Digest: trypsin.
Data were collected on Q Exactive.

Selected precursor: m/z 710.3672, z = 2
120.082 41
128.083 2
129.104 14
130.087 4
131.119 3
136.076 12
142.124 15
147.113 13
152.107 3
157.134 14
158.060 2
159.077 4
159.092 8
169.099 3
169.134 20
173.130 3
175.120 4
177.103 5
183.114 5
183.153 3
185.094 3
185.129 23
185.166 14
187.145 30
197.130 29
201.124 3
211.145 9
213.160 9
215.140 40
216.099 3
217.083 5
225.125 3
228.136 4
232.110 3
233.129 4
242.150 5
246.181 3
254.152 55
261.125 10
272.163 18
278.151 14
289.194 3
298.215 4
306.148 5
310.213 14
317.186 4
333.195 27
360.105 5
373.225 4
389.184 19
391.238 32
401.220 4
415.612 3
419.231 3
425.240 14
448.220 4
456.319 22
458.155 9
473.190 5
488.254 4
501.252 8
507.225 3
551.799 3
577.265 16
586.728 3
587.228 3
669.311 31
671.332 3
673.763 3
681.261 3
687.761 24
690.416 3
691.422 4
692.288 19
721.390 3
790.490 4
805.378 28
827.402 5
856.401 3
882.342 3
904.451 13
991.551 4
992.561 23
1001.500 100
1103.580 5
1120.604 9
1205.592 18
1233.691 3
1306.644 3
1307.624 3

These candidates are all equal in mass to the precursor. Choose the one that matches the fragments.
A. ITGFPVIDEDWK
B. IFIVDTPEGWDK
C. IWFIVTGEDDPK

Option A: ITGFPVIDEDWK. Per candidate, the matched b and y ions number 14 for A, 3 for B and 2 for C.

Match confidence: confident, 99%
Interpreted peaks:
  120.082 immonium F
  129.104 y1-H2O
  130.087 y1-NH3
  147.113 y1
  159.077 internal TG
  159.092 immonium W
  185.166 internal VI-CO
  187.145 a2
  197.130 b2-H2O
  213.160 internal VI
  215.140 b2
  254.152 b3-H2O
  272.163 b3
  306.148 internal TGF
  310.213 internal PVI
  333.195 y2
  360.105 internal DED
  391.238 a4
  401.220 b4-H2O
  419.231 b4
  425.240 internal PVID
  448.220 y3
  473.190 internal IDED
  501.252 y8++
  577.265 y4
  669.311 internal PVIDED
  692.288 y5
  805.378 y6
  904.451 y7
  1001.500 y8
  1205.592 y10
  1306.644 y11